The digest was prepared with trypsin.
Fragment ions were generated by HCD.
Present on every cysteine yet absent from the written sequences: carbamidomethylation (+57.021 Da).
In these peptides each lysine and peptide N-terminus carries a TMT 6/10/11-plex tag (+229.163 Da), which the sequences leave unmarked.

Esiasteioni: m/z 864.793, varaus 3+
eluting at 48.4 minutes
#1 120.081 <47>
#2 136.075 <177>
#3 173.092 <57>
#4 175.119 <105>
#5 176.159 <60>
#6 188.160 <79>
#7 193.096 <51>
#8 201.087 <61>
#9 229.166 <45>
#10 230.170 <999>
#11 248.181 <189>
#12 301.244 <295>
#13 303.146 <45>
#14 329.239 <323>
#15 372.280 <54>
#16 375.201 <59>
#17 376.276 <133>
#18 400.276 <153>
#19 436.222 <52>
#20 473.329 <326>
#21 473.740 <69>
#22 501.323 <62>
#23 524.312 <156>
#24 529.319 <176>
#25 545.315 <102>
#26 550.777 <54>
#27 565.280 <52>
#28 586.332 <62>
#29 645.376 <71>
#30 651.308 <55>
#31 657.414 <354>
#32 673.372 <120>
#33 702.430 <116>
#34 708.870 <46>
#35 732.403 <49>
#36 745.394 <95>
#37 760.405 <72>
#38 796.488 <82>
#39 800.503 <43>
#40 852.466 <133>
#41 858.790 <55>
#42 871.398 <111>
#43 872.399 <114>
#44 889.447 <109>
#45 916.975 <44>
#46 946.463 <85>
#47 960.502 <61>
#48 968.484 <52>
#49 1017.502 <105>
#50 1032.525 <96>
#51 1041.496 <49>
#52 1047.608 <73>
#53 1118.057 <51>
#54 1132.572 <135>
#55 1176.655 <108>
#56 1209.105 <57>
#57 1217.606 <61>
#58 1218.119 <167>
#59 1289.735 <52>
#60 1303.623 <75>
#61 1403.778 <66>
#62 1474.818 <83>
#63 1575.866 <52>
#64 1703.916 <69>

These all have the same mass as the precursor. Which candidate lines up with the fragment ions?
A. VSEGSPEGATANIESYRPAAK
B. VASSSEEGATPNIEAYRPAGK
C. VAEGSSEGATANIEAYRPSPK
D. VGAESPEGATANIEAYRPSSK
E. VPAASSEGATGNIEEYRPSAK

The answer is C, VAEGSSEGATANIEAYRPSPK.

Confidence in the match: almost certain, 99%
Fragment ions: imm. Y (136.075), internal AT (173.092), internal AE (201.087), whole tag (230.170), a1 (301.244), b1 (329.239), a2 (372.280), y1 (376.276), b2 (400.276), y2 (473.329), a3 (501.323), y7^2 (524.312), b3 (529.319), b4 (586.332), y9^2 (645.376), y4 (657.414), b5 (673.372), a6 (732.403), b6 (760.405), y5-NH3 (796.488), y14^2 (852.466), precursor-H2O^3 (858.790), b7 (889.447), y15^2 (916.975), b8 (946.463), y16^2 (960.502), b17^2 (968.484), b9 (1017.502), y18^2 (1032.525), y7 (1047.608), y20^2 (1132.572), y8 (1176.655), y9 (1289.735), b12 (1303.623), y10 (1403.778), y11 (1474.818), y12 (1575.866), y14 (1703.916)